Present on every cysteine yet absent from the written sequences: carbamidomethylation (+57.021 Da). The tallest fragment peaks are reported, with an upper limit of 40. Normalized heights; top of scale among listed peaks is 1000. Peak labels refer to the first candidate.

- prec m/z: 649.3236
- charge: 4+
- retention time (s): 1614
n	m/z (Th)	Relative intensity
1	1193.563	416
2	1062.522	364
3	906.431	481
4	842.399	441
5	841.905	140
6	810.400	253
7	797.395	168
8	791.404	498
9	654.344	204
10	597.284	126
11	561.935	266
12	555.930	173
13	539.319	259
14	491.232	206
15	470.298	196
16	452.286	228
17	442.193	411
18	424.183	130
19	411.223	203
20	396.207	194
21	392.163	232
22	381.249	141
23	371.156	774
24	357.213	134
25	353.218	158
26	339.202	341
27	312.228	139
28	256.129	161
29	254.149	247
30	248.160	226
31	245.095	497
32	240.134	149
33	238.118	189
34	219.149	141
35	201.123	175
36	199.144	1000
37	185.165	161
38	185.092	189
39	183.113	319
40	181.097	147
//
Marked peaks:
| m/z | ion |
|---|---|
| 248.160 | y2 +TK |
| 411.223 | y3 +Y |
| 539.319 | y4 +K |
| 654.344 | y5 +D |
| 791.404 | y6 +H |
| 396.207 | y6²⁺ |
| 906.431 | y7 +N(+0.98) |
| 1062.522 | y9 +GV |
| 1193.563 | y10 +M |
| 597.284 | y10²⁺ |
| 842.399 | y14²⁺ |
| 561.935 | y14³⁺ |
| 199.144 | b2 +VV |
| 312.228 | b3 +I |
| 470.298 | b5 +SA |
| 810.400 | y14-CH4SO²⁺ |
| 381.249 | b4-H2O |
| 452.286 | b5-H2O |
| 183.113 | internal-IS-H2O |
| 185.092 | internal-PS |
| 201.123 | internal-IS |
| 238.118 | internal-SAP-H2O |
| 245.095 | internal-PM(+15.99) |
| 256.129 | internal-SAP |
| 371.156 | internal-PSAD |
| 392.163 | internal-PM(+15.99)F |
| 442.193 | internal-PSADA |
| 491.232 | internal-PM(+15.99)FV |
Best candidate: VVISAPSADAPM(+15.99)FVMGVN(+0.98)HDKYTK
Confidence: 0.95
Runners-up: none close
Modified residues: oxidation on M12 and deamidation on N18
Precursor error: +3.7 ppm
Share of listed intensity explained: 81%
Bonds covered: 12 of 23
Protein: Glyceraldehyde-3-phosphate dehydrogenase (Cthe_0137, A3DBP9)
Position in protein: 118-141
Order not shown by the fragments: S4-A5, P6-A10, P11-V14, G16-V17, T23-K24

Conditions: Conditions of this sample: organism: SEM1b microbial consortium (Ruminiclostridium thermocellum, Coprothermobacter proteolyticus, Methanothermobacter thermautotrophicus and others); material: cells from culture; medium: spruce cellulose medium; time: 13 h. Digestion enzyme: trypsin. Spectra were recorded on Q Exactive using HCD fragmentation.